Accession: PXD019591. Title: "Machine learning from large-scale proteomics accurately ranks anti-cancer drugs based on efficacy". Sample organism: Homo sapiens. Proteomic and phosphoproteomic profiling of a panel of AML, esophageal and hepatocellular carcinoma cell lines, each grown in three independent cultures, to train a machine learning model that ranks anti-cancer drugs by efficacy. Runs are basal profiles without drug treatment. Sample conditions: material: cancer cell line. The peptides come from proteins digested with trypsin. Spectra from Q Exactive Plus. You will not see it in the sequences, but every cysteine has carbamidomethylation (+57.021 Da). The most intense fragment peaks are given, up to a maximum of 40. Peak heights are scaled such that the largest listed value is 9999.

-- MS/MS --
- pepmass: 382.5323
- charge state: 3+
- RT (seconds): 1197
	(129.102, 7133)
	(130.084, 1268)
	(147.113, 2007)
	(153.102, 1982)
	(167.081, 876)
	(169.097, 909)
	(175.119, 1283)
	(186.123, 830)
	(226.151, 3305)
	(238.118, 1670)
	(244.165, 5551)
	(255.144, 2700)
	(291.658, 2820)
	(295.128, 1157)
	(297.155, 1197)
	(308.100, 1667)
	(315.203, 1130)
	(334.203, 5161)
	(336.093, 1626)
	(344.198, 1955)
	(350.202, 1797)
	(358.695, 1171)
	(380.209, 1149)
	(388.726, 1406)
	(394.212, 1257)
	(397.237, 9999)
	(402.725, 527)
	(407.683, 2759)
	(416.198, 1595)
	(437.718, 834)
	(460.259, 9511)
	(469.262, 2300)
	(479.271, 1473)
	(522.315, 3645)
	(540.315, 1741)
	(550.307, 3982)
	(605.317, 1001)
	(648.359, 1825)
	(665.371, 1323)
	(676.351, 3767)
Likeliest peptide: KGS[Phospho]PRPQAPK, 99%
Modifications: phosphorylation on S3; Elemental formula: C46H81N16O16P; Monoisotopic mass: 1144.5754 Da; Bonds covered: 6 of 9; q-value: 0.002; Protein: Nucleolar and coiled-body phosphoprotein 1 (NOLC1, Q14978); Position in protein: 536-545; Organism: Homo sapiens
Fragment annotation:
397.24: y7(2+)
460.26: y9-H3PO4(2+)
129.10: y1-H2O
244.17: y2
550.31: int. PRPQA
407.68: b7-NH3(2+)
255.14: b3-H3PO4
147.11: y1
540.32: y5
336.09: b3-NH3
416.20: b7(2+)
479.27: int. PRPQ
388.73: y7-NH3(2+)
130.08: y1-NH3
297.16: int. PQA
295.13: b5-NH3(2+)
315.20: y3
169.10: b2-NH3
186.12: b2
402.73: b8-H3PO4(2+)